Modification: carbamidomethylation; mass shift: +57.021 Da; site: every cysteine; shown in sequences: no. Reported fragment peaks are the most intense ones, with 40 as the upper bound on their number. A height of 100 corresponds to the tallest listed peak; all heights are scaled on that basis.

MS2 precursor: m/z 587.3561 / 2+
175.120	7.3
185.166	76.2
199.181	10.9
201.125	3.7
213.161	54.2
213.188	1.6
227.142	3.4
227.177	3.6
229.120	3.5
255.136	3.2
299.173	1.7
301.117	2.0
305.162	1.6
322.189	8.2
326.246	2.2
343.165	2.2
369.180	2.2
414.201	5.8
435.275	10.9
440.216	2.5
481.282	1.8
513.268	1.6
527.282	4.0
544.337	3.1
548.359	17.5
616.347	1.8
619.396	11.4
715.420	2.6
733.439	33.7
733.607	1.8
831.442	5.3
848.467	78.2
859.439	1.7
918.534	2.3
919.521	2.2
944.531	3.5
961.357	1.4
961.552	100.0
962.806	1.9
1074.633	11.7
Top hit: VLIDNALIFR
Confidence: 99%
Modified residues: none
Chemical formula: C55H92N14O14
Precursor mass error: +5.0 ppm
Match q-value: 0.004
Protein's organism: Methylocapsa palsarum
Stretches of unproven order: none
Annotation:
y1: 175.120
y2: 322.189
y3: 435.275
y4: 548.359
y5: 619.396
y6: 733.439
y7: 848.467
y8: 961.552
y8(2+): 481.282
y9: 1074.633
b2: 213.161
b3: 326.246
y2-NH3: 305.162
y7-NH3: 831.442
y8-NH3: 944.531
a2: 185.166
int LI-CO: 199.181
int ID-CO: 201.125
int LI: 227.177
int ID: 229.120
int NAL: 299.173
int DNA: 301.117
int IDN: 343.165
int IDNA: 414.201

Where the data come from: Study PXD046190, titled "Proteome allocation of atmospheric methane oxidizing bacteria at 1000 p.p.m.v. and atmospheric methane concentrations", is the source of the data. Species in the dataset: Methylocystis rosea SV97 and Methylocapsa palsarum. The sample: strain: MG08; material: cells from filter culture. Proteins were digested with trypsin. Fragmentation: HCD; instrument: Orbitrap Exploris 480.